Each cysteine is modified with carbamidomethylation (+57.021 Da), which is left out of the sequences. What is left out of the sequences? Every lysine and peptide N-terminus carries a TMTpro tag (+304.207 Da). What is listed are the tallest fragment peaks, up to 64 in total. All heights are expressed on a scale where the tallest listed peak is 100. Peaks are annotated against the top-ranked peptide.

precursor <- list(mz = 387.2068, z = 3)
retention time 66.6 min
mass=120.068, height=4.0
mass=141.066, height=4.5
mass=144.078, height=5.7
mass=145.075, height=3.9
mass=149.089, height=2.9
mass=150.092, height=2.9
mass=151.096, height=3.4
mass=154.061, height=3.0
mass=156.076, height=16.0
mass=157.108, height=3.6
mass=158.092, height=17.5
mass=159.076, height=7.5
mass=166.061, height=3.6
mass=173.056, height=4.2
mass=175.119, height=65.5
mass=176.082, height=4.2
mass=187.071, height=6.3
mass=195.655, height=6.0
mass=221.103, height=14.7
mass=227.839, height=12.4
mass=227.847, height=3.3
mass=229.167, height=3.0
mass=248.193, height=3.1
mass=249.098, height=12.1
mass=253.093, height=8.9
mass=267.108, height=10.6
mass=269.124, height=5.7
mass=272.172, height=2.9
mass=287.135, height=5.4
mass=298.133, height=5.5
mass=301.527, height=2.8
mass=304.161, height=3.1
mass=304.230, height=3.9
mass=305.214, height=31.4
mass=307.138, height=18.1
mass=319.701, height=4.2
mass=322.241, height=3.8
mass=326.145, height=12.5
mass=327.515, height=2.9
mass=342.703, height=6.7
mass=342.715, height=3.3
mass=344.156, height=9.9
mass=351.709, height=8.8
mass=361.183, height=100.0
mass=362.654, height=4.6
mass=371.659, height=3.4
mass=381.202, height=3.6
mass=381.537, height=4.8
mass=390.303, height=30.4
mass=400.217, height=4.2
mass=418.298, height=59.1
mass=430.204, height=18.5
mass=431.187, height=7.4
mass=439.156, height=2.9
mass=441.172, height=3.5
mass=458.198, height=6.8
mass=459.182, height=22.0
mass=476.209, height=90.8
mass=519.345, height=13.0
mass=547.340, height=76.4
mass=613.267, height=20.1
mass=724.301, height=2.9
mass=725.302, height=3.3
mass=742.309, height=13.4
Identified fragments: 175.119 -> y(1) +R, 304.161 -> y(2) +E, 361.183 -> y(3) +G, 476.209 -> y(4) +N(deam), 613.267 -> y(5) +H, 307.138 -> y(5)++, 742.309 -> y(6) +E, 371.659 -> y(6)++, 418.298 -> b(1) +I, 547.340 -> b(2) +E, 342.703 -> b(3)++ +H, 400.217 -> b(4)++ +N(deam), 157.108 -> y(1)-H2O, 158.092 -> y(1)-NH3, 287.135 -> y(2)-NH3, 344.156 -> y(3)-NH3, 458.198 -> y(4)-H2O, 459.182 -> y(4)-NH3, 298.133 -> y(5)-H2O++, 724.301 -> y(6)-H2O, 362.654 -> y(6)-H2O++, 390.303 -> a(1), 519.345 -> a(2), 381.202 -> precursor-H2O+++, 159.076 -> int. GE-CO, 173.056 -> int. N(deam)G, 187.071 -> int. GE, 249.098 -> int. EH-H2O, 253.093 -> int. HN(deam), 267.108 -> int. EH, 439.156 -> int. EHN(deam)G, 305.214 -> cleaved tag, 381.537 -> precursor-H2O+++ isotope
Proposed peptide: IEHN(deam)GER 99%
Modifications: deamidation on N4 | Formula: C42[13C]7H79N13[15N]2O17 | Theoretical neutral mass: 1158.5954 Da | Mass error: +2.7 ppm | Matched intensity: 79% | Cleavages seen: 6 of 6 | Observed mass: 1158.599 Da

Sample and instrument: In terms of species, the sample is from Homo sapiens. Cell pellets lysed in guanidine HCl, reduced, alkylated, LysC/trypsin digested, TMTpro 18-plex labelled and pooled; TiO2 phosphopeptide enrichment with flow-through kept; high-pH reversed-phase fractionation; Orbitrap LC-MS/MS with HCD MS2. Experimental condition: method: TMTpro 18-plex, Orbitrap HCD MS2. The digesting enzyme was trypsin. The technique used to fragment the peptides was HCD.